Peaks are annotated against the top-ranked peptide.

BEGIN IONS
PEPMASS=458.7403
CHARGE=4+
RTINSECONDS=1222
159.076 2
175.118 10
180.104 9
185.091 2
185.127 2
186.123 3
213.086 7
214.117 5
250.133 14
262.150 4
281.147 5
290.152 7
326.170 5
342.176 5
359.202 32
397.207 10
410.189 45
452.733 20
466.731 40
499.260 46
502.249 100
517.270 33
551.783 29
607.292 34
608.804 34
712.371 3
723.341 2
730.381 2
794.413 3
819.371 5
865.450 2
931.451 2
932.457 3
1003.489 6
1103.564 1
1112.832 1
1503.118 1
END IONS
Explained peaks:
159.076  int GT
175.118  y1+
180.104  y3++
185.091  int PS
185.127  int IA
186.123  int VN-CO
213.086  int PD
214.117  int VN
250.133  y5-H2O++
262.150  y2+
326.170  int PDI
342.176  y3-NH3+
359.202  y3+
397.207  int PDIA
410.189  b7++
466.731  b8++
499.260  y5-H2O+
502.249  b9++
517.270  y5+
551.783  b10++
607.292  b5+
608.804  b11++
712.371  y7-H2O+
730.381  y7+
819.371  b7+
932.457  b8+
1003.489  b9+
Matches: {"ERPSHPDIAVNVGTPSR": "99%"}
Elemental formula: C77H126N26O26 | Monoisotopic mass: 1830.9337 Da | Precursor error: -0.9 ppm | Matched intensity: 92% | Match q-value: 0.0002 | Protein match: Decaprenylphosphoryl-5-phosphoribose phosphatase (MSMEG_6402, A0R627) | Position in protein: 84-100 | Neutral mass: 1830.932 Da

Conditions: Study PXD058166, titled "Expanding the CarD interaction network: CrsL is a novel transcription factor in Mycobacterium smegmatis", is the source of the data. The sample was obtained from Mycolicibacterium smegmatis. Anti-FLAG M2 resin immunoprecipitation from lysates, elution with 3x FLAG peptide, tryptic digestion; nanoLC on Acclaim PepMap100 50 cm column coupled to Orbitrap Fusion Lumos, label-free. Sample details: material: cells; genotype: wild type (untagged); time: stationary phase (24 h); medium: Middlebrook 7H9 with 0.2% glycerol and 0.05% Tween 80; extract: anti-FLAG immunoprecipitation eluate. Cleaved with trypsin. For these measurements the instrument was Orbitrap Fusion Lumos and fragmentation was done by HCD.